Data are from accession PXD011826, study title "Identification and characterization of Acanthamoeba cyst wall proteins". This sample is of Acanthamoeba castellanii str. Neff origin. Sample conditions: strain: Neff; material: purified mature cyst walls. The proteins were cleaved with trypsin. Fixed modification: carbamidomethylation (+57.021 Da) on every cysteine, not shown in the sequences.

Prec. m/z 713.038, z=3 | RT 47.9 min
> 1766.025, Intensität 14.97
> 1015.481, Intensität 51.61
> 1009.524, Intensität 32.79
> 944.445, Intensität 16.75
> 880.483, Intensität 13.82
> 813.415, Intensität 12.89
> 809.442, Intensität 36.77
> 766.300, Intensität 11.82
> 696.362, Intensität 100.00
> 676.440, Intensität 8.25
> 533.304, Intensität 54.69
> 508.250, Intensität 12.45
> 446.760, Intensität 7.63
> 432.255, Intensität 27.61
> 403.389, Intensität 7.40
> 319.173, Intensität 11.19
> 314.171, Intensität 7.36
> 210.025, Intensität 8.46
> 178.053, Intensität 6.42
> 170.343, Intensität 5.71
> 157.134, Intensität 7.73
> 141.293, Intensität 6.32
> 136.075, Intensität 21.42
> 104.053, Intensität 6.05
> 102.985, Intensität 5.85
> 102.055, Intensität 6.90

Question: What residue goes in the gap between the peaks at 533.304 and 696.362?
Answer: The match is tyrosine (Y): gap 163.058, residue mass 163.063.

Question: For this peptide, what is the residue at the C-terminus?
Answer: R = arginine.

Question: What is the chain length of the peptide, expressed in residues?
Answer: Residue count: 19.

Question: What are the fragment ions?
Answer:
319.17 → y3 +SGR
432.26 → y4 +I
533.30 → y5 +T
696.36 → y6 +Y
809.44 → y7 +L
880.48 → y8 +A
1009.52 → y9 +E
813.42 → b7
944.45 → b8 +M
1015.48 → b9 +A
508.25 → b9++
314.17 → internal-AIE
102.06 → imm E
104.05 → imm M
136.08 → imm Y

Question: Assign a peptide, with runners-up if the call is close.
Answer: [-17.0265]-QTDKPFLMAIEALYTISGR - 99%